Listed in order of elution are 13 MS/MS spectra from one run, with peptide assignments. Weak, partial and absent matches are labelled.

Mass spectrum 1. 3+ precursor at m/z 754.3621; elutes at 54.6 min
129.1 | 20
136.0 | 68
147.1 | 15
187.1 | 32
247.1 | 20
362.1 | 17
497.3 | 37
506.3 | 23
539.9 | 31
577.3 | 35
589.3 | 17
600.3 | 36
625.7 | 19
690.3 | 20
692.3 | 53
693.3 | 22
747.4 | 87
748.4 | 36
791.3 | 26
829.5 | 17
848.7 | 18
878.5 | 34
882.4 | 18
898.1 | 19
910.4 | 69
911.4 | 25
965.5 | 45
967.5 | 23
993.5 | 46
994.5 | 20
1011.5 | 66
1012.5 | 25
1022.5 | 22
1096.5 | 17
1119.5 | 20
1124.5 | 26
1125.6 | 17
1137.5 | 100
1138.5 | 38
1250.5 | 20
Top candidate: NRSELFYTLN(deam)GSSVDSQQSK (secure)
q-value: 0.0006
Organism: Mus musculus
Precursor neutral mass: 2260.064 Da
Fragment ions:
| m/z | ion |
|---|---|
| 129.1 | y1-H2O |
| 136.0 | immonium Y |
| 147.1 | y1 |
| 362.1 | y3 |
| 506.3 | b8++ |
| 577.3 | y5 |
| 600.3 | b5 |
| 625.7 | y12++ |
| 692.3 | y6 |
| 693.3 | y6 iso1 |
| 747.4 | b6 |
| 748.4 | b6 iso1 |
| 791.3 | y7 |
| 878.5 | y8 |
| 882.4 | a7 |
| 910.4 | b7 |
| 911.4 | b7 iso1 |
| 965.5 | y9 |
| 993.5 | b8-H2O |
| 994.5 | b8-H2O iso1 |
| 1011.5 | b8 |
| 1012.5 | b8 iso1 |
| 1022.5 | y10 |
| 1096.5 | a9 |
| 1119.5 | y11-H2O |
| 1124.5 | b9 |
| 1125.6 | b9 iso1 |
| 1137.5 | y11 |
| 1138.5 | y11 iso1 |
| 1250.5 | y12 |

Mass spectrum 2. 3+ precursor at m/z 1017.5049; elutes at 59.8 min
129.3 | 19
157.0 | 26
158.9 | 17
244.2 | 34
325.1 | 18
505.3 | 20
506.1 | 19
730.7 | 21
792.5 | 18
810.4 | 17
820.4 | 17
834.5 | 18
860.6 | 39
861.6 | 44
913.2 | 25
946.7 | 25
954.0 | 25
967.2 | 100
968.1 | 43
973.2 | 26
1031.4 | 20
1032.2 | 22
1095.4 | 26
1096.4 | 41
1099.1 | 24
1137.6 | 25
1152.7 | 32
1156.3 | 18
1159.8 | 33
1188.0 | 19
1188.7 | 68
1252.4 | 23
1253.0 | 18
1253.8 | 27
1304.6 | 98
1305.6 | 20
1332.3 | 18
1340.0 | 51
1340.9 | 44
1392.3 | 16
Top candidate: VASLACEGEQQPDTRPEDLPGATPQTLPK as its M+2 isotope (favoured); alternatively VASLACEGEQQPDTRPEDLPGATPQ(deam)TLPK as its M+1 isotope (outside chance)
Deamidation and a 13C precursor both add about 1 Da.
Organism: Mus musculus
Precursor neutral mass: 3049.493 Da (M+2 peak)
Fragment ions, taking the likeliest candidate:
| m/z | ion |
|---|---|
| 244.2 | y2 |
| 505.3 | y10++ |
| 730.7 | y20+++ |
| 792.5 | y22+++ |
| 810.4 | y15++ |
| 860.6 | b9 |
| 967.2 | y18++ |
| 1031.4 | y19++ |
| 1095.4 | y20++ |
| 1159.8 | y21++ |
| 1188.0 | y22++ |
| 1252.4 | y23++ |
| 1304.6 | y24++ |
| 1340.0 | y25++ |

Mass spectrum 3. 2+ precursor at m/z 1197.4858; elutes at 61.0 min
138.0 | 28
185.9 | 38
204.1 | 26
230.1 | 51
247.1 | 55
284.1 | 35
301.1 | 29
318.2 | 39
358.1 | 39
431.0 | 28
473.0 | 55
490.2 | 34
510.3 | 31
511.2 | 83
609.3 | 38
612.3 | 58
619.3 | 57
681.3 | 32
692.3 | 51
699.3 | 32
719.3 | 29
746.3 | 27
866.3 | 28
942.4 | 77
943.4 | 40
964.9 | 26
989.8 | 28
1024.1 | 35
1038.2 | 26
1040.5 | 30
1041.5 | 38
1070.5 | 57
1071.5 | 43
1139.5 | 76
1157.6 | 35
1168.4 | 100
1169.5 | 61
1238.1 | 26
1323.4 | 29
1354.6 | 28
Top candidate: KVS(ph)DVTSSGVQSFDEEEGDANN (probable)
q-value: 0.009
Organism: Mus musculus
Precursor neutral mass: 2392.957 Da
Fragment ions:
| m/z | ion |
|---|---|
| 230.1 | y2-NH3 |
| 247.1 | y2 |
| 301.1 | y3-NH3 |
| 318.2 | y3 |
| 490.2 | y5 |
| 510.3 | b4 |
| 511.2 | b5-H3PO4 |
| 609.3 | b5 |
| 612.3 | b6-H3PO4 |
| 619.3 | y6 |
| 692.3 | b6-H2O |
| 699.3 | b7-H3PO4 |
| 866.3 | b8-H2O |
| 989.8 | b19-H3PO4++ |
| 1040.5 | b10 |
| 1070.5 | b11-H3PO4 |
| 1071.5 | b11-H3PO4 iso1 |
| 1139.5 | y10 |
| 1157.6 | b12-H3PO4 |
| 1168.4 | b11 |
| 1169.5 | b11 iso1 |
| 1354.6 | y12 |

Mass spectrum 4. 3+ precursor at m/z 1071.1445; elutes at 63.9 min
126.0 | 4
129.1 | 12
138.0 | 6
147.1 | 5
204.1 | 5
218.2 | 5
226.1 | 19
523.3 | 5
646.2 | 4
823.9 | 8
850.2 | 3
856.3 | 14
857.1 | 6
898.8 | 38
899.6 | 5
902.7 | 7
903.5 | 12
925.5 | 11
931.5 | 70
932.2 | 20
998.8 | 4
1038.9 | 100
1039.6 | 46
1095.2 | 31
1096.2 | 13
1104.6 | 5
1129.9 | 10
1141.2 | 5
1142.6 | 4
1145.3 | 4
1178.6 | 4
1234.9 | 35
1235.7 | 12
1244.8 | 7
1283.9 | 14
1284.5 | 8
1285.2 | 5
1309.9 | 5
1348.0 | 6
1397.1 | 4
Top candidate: SMSDPKPLS(ph)PTADESSRAPFQYSEGFTAK (favoured)
Precursor neutral mass: 3210.412 Da
Fragment ions:
| m/z | ion |
|---|---|
| 129.1 | y1-H2O |
| 147.1 | y1 |
| 218.2 | y2 |
| 523.3 | y5 |
| 646.2 | b6 |
| 823.9 | y22+++ |
| 856.3 | b8 or y23+++ |
| 898.8 | y24+++ or y25-H3PO4+++ |
| 931.5 | y25+++ |
| 1038.9 | prec-H3PO4+++ |
| 1095.2 | y20++ |
| 1129.9 | y21-H3PO4++ |
| 1178.6 | y21++ |
| 1234.9 | y22++ or y23-H3PO4++ |
| 1283.9 | y23++ |
| 1348.0 | y24++ |

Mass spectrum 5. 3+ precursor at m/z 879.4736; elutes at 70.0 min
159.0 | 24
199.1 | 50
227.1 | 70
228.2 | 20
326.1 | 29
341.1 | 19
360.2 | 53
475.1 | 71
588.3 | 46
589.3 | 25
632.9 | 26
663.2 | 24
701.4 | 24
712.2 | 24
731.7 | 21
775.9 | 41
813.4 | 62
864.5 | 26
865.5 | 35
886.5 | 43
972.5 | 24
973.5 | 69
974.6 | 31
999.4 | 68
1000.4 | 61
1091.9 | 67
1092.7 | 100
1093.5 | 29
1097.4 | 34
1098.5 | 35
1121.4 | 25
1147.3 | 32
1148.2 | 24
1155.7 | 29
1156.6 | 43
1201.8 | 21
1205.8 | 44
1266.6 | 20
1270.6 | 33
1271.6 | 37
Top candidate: LLVQPIREATGQEDISGQLIN(deam)GAGR (secure)
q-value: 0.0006
Organism: Mus musculus
Precursor neutral mass: 2635.399 Da
Fragment ions:
| m/z | ion |
|---|---|
| 199.1 | a2 |
| 227.1 | b2 |
| 326.1 | b3 |
| 360.2 | y4 |
| 475.1 | y5 |
| 588.3 | y6 |
| 701.4 | y7 |
| 775.9 | b14++ |
| 886.5 | y9 |
| 973.5 | y10 |
| 974.6 | y10 iso1 |
| 1091.9 | y21++ |
| 1201.8 | y12 |
| 1205.8 | y23++ |

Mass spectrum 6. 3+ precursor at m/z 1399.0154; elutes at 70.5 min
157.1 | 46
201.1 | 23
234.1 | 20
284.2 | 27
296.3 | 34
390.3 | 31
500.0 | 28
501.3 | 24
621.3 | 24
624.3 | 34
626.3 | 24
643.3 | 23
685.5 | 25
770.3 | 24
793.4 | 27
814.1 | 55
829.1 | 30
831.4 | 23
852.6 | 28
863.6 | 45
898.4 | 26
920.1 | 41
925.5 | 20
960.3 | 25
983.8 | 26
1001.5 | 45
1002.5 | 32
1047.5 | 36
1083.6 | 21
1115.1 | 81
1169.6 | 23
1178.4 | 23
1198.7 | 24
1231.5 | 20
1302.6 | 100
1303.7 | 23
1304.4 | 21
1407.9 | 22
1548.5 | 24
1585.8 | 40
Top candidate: EVRPDSSETPAVTEQVLQPESLSQPVSPGTSEPESQGVSK as its M+2 isotope (favoured); alternatively EVRPDSSETPAVTEQVLQPESLSQ(deam)PVSPGTSEPESQGVSK as its M+1 isotope (outside chance); alternatively EVRPDSSETPAVTEQVLQ(deam)PESLSQPVSPGTSEPESQGVSK as its M+1 isotope (outside chance)
Deamidation and a 13C precursor both add about 1 Da.
Organism: Mus musculus
Precursor neutral mass: 4194.024 Da (M+2 peak)
Fragment ions, taking the likeliest candidate:
| m/z | ion |
|---|---|
| 201.1 | a2 |
| 234.1 | y2 |
| 390.3 | y4 |
| 501.3 | y5-NH3 or b9++ |
| 685.5 | b13++ |
| 793.4 | y16++ |
| 814.1 | b15++ |
| 831.4 | y8 |
| 863.6 | b16++ |
| 920.1 | b17++ |
| 960.3 | y9 |
| 983.8 | b18++ |
| 1001.5 | b9 |
| 1002.5 | b9 iso1 |
| 1047.5 | y10 |
| 1169.6 | b11 |
| 1178.4 | y23++ |
| 1231.5 | b23-H2O++ |
| 1302.6 | y13 |
| 1303.7 | y13 iso1 |
| 1304.4 | b24++ |
| 1548.5 | y30++ |
| 1585.8 | y16 |

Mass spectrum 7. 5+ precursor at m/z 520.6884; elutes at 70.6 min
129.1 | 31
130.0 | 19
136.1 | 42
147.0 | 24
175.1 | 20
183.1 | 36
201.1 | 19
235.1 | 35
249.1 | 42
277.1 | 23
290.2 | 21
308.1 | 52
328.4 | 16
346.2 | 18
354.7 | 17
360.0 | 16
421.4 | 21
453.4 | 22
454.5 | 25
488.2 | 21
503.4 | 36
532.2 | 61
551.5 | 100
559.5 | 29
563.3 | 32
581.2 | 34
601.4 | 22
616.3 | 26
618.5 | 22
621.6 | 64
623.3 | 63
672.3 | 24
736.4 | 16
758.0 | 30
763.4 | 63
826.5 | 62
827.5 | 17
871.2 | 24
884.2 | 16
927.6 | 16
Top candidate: GLHLSDIPIHDATRDVILVGEQAK as its M+2 isotope (secure)
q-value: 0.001
Organism: Mus musculus
Precursor neutral mass: 2598.406 Da (M+2 peak)
Fragment ions:
| m/z | ion |
|---|---|
| 129.1 | y1-H2O |
| 147.0 | y1 |
| 201.1 | y2-NH3 |
| 290.2 | b3-H2O |
| 308.1 | b3 |
| 346.2 | y3 |
| 421.4 | b4 |
| 532.2 | y5 |
| 551.5 | y15+++ |
| 581.2 | b16+++ |
| 621.6 | y17+++ |
| 623.3 | b6 |
| 736.4 | b7 |
| 758.0 | y14++ |
| 826.5 | y15++ |
| 871.2 | b16++ |
| 927.6 | b17++ |

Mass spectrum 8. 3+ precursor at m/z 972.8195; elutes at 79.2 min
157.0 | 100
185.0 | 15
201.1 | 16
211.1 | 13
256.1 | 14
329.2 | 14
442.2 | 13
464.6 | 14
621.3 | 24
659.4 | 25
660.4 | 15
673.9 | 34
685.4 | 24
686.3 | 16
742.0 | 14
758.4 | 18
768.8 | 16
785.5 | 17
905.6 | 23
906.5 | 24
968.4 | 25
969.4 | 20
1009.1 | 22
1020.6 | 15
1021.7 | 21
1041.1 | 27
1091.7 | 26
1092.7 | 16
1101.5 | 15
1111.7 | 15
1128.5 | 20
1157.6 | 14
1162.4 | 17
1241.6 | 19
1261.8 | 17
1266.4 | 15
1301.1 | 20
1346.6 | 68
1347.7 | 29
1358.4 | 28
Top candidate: AEPSNSEASRVLAEQPSAADFVAATLQR as its M+1 isotope (probable)
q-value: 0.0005
Organism: Mus musculus
Precursor neutral mass: 2915.437 Da (M+1 peak)
Fragment ions:
| m/z | ion |
|---|---|
| 157.0 | y1-H2O |
| 201.1 | b2 |
| 621.3 | b12++ |
| 659.4 | y6 |
| 673.9 | y13++ |
| 758.4 | y7 |
| 785.5 | b15++ |
| 905.6 | y8 |
| 1020.6 | y9 |
| 1091.7 | y10 |
| 1092.7 | y10 iso1 |
| 1101.5 | y21++ |
| 1111.7 | b11-NH3 |
| 1128.5 | b11 |
| 1241.6 | b12 |
| 1266.4 | y24++ |
| 1346.6 | y13 |
| 1347.7 | y13 iso1 |
| 1358.4 | y26++ |

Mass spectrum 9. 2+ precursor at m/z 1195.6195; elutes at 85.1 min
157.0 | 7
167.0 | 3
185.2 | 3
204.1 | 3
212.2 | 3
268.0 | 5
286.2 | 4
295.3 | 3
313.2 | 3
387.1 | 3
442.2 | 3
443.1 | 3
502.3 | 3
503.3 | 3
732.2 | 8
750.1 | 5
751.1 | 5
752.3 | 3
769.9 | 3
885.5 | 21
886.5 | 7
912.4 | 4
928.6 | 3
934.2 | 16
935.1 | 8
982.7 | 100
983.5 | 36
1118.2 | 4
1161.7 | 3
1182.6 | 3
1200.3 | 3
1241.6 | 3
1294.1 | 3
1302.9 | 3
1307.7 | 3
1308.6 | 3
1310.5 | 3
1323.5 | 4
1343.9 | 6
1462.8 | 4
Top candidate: GSAPLPPPPLPPAAFGAYSGGAGPSR as its M+1 isotope (uncertain)
Precursor neutral mass: 2389.224 Da (M+1 peak)
Fragment ions:
| m/z | ion |
|---|---|
| 157.0 | y1-H2O |
| 295.3 | b4-H2O |
| 313.2 | b4 |
| 885.5 | y19++ |
| 934.2 | y20++ |
| 982.7 | y21++ |
| 1462.8 | y16 |

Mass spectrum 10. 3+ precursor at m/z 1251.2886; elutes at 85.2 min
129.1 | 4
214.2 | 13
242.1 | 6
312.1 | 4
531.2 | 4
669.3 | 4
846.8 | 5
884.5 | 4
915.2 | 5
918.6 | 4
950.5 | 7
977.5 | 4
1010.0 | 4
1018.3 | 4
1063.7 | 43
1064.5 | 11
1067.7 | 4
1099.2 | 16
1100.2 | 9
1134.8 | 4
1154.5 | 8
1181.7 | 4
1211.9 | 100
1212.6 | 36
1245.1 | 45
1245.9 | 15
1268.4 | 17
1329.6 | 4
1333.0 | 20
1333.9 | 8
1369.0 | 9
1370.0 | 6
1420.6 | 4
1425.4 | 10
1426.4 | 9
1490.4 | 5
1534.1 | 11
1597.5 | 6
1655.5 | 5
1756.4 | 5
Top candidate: QISIDESENAELPQAPEAENSTEGEALRQILVNR as its M+1 isotope (favoured); alternatively QISIDESENAELPQAPEAENSTEGEALRQILVN(deam)R (outside chance)
Deamidation and a 13C precursor both add about 1 Da.
Organism: Mus musculus
Precursor neutral mass: 3750.844 Da (M+1 peak)
Fragment ions, taking the likeliest candidate:
| m/z | ion |
|---|---|
| 214.2 | a2 |
| 242.1 | b2 |
| 312.1 | b3-NH3 |
| 669.3 | b6-NH3 |
| 915.2 | y16++ |
| 1063.7 | y19++ |
| 1099.2 | y20++ |
| 1211.9 | y22++ or y10 |
| 1245.1 | prec-H2O+++ |
| 1268.4 | y23++ or y11 |
| 1329.6 | b12 |
| 1333.0 | y24++ |
| 1425.4 | y26++ |
| 1655.5 | y30++ |

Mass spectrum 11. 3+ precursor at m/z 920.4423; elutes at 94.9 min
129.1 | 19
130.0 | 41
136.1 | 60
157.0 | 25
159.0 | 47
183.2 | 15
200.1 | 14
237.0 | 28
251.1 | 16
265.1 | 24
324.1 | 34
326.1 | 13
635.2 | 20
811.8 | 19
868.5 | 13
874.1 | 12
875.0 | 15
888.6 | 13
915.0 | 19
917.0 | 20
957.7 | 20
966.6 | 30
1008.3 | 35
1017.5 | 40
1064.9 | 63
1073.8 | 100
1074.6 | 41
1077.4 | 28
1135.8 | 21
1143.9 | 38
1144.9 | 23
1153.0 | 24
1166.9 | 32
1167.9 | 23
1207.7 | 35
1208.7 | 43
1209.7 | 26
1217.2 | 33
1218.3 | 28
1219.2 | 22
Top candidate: WHTQDLSFLSSSADRTVTLWTYSG as its M+1 isotope (probable)
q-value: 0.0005
Organism: Mus musculus
Precursor neutral mass: 2758.305 Da (M+1 peak)
Fragment ions:
| m/z | ion |
|---|---|
| 136.1 | immonium Y |
| 159.0 | immonium W |
| 324.1 | b2 |
| 326.1 | y3 |
| 811.8 | b21+++ |
| 868.5 | b7 |
| 917.0 | b16++ |
| 957.7 | b17-H2O++ |
| 966.6 | b17++ |
| 1073.8 | b19++ |
| 1166.9 | b20++ |
| 1217.2 | b21++ |

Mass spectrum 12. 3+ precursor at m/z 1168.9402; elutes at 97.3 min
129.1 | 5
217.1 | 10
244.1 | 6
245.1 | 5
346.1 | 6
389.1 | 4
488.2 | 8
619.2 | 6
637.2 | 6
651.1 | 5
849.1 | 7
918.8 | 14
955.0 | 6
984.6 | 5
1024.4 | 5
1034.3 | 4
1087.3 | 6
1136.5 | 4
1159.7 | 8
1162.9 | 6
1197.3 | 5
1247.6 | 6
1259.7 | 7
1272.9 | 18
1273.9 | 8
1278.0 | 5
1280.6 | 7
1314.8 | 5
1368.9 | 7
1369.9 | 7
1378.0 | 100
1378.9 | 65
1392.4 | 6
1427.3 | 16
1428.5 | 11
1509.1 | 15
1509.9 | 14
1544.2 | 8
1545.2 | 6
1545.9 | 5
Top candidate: MITAAYVPLPTYHNLFPDSMTATQLLVPSRR as its M+1 isotope (outside chance); alternatively MITAAYVPLPTYHN(deam)LFPDSMTATQLLVPSRR (outside chance); alternatively MITAAYVPLPTYHNLFPDSMTATQ(deam)LLVPSRR (outside chance)
Precursor neutral mass: 3503.799 Da (M+1 peak)
Fragment ions, taking the likeliest candidate:
| m/z | ion |
|---|---|
| 217.1 | a2 |
| 346.1 | b3 |
| 488.2 | b5 |
| 651.1 | b6 |
| 849.1 | y22+++ |
| 918.8 | y24+++ |
| 1087.3 | y29+++ |
| 1162.9 | prec-H2O+++ |
| 1259.7 | b23-H2O++ |
| 1272.9 | y22++ |
| 1368.9 | y24-H2O++ |
| 1378.0 | y24++ |
| 1427.3 | y25++ |
| 1509.1 | y26++ |

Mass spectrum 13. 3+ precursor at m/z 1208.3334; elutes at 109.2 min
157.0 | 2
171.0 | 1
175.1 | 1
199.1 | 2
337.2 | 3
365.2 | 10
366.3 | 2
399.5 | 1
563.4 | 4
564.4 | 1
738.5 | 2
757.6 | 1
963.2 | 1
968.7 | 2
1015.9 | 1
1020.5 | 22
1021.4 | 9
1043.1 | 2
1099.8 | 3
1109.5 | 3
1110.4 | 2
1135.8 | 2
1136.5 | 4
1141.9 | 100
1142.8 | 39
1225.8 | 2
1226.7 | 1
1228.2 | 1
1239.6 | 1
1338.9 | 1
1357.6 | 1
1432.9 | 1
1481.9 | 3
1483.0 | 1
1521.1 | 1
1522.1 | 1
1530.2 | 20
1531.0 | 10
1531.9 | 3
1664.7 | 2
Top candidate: VVPPGIPPGTQTLFLQDNSIAHLEQGSLAPLAALR as its M+2 isotope (favoured); alternatively VVPPGIPPGTQTLFLQDN(deam)SIAHLEQGSLAPLAALR as its M+1 isotope (outside chance)
Deamidation and a 13C precursor both add about 1 Da.
Organism: Mus musculus
Precursor neutral mass: 3621.978 Da (M+2 peak)
Fragment ions, taking the likeliest candidate:
| m/z | ion |
|---|---|
| 157.0 | y1-H2O |
| 365.2 | a4 |
| 563.4 | b6 |
| 564.4 | b6 iso1 |
| 1020.5 | y29+++ |
| 1135.8 | y33-H2O+++ |
| 1141.9 | y33+++ or b22++ |
| 1225.8 | y12 |
| 1226.7 | y12 iso1 |
| 1530.2 | y29++ |

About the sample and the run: The sample under study is from Mus musculus. Sample details: strain: Swiss; material: brain synaptic membrane fraction; time: postnatal day 15. Proteins were proteolysed with trypsin. The fragmentation method was HCD, and the measurements were made on Orbitrap Fusion. MS2 resolution: low (0.5 m/z tolerance).